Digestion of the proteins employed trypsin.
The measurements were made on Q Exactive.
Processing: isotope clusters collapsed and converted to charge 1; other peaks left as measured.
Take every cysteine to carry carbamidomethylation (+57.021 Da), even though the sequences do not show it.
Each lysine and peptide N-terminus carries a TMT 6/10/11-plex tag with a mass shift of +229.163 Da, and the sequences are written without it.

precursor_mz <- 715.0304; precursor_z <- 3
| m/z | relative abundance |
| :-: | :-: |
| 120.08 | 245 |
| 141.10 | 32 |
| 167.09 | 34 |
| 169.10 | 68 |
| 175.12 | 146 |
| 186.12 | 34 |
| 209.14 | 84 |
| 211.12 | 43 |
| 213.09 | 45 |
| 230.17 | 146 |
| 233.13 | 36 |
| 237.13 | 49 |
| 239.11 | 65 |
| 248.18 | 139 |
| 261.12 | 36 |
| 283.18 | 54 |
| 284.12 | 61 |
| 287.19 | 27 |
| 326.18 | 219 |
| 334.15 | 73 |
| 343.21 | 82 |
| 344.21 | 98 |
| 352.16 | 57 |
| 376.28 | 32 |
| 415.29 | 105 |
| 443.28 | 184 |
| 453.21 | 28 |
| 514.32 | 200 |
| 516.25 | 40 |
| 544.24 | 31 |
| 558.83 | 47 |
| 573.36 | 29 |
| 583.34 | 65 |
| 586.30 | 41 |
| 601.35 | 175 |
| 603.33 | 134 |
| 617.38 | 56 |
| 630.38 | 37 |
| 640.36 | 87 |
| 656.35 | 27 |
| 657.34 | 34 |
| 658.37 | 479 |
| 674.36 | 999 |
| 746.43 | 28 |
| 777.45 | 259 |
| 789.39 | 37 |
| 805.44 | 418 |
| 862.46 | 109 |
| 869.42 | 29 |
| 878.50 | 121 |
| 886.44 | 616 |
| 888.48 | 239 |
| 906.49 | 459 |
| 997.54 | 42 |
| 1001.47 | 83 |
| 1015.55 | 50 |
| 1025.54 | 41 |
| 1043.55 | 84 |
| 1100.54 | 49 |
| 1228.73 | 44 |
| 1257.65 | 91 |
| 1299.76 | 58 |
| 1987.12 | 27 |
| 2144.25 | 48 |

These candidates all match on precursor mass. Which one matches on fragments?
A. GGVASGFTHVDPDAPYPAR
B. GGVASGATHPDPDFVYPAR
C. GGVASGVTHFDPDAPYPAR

Answer: A

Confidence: 99%
Fragment matches: 175.12 is y1; 343.21 is y3; 603.33 is y5; 674.36 is y6; 789.39 is y7; 886.44 is y8; 1001.47 is y9; 1100.54 is y10; 287.19 is b1; 344.21 is b2; 443.28 is b3; 514.32 is b4; 601.35 is b5; 658.37 is b6; 805.44 is b7; 906.49 is b8; 1043.55 is b9; 1257.65 is b11; 326.18 is y3-NH3; 586.30 is y5-NH3; 657.34 is y6-NH3; 869.42 is y8-NH3; 583.34 is b5-H2O; 640.36 is b6-H2O; 888.48 is b8-H2O; 1025.54 is b9-H2O; 415.29 is a3; 573.36 is a5; 630.38 is a6; 777.45 is a7; 878.50 is a8; 1015.55 is a9; 141.10 is internal-AP-CO; 169.10 is internal-AP; 209.14 is internal-HV-CO; 211.12 is internal-TH-CO; 213.09 is internal-DP; 233.13 is internal-PY-CO; 237.13 is internal-HV; 239.11 is internal-TH; 261.12 is internal-PY; 284.12 is internal-PDA; 352.16 is internal-HVD; 453.21 is internal-THVD; 544.24 is internal-PDAPY; 120.08 is imm(F); 230.17 is whole tag